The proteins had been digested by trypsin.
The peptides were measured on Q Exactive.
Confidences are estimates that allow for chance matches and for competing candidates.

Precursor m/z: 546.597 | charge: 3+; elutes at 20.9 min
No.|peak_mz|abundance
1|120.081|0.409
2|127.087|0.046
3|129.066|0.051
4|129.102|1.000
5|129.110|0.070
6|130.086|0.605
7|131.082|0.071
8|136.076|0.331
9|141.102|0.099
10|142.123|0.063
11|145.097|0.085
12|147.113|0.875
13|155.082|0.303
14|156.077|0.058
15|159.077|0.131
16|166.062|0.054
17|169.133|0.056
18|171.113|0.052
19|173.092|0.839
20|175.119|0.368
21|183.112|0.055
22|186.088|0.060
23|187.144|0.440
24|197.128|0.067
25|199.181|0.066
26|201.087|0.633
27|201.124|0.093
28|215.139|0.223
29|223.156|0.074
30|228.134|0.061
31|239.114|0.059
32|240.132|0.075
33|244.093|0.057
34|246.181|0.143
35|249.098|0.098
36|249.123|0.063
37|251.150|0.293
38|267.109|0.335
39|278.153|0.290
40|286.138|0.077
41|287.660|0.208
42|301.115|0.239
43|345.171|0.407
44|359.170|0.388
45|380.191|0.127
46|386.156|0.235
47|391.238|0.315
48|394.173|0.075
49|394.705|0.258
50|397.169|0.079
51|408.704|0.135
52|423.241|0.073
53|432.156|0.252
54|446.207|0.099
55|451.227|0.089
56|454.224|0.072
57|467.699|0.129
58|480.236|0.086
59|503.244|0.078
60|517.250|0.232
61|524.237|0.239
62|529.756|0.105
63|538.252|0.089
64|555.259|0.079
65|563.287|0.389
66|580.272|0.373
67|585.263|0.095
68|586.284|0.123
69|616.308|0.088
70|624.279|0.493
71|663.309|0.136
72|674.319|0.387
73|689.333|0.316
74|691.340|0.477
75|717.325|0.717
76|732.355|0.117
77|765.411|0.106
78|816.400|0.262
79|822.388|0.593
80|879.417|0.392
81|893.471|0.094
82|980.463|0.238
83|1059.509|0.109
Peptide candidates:
1. AELHEHVMQGDLMK [99%]
Molecular formula: C69H112N20O22S2
Theoretical neutral mass: 1636.7701 Da
Matched intensity: 61%
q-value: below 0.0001
Residues whose order the peaks leave open: A1-E2, L3-H4, G10-D11
Ion assignments: y1 = 147.113; y2 = 278.153; y3 = 391.238; y5 = 563.287; y6 = 691.340; y7 = 822.388; y9²⁺ = 529.756; b2 = 201.087; b4 = 451.227; b5 = 580.272; b6 = 717.325; b6²⁺ = 359.170; b7 = 816.400; b7²⁺ = 408.704; b9²⁺ = 538.252; b11²⁺ = 624.279; y1-H2O = 129.102; y1-NH3 = 130.086; y6-NH3 = 674.319; a2 = 173.092; a6 = 689.333; int. QG = 186.088; int. LH-CO = 223.156; int. HE-CO = 239.114; int. HE-H2O = 249.098; int. LH = 251.150; int. HE = 267.109; int. GDL = 286.138; int. QGD = 301.115; int. ELH = 380.191; int. MQGD = 432.156; int. LHEH = 517.250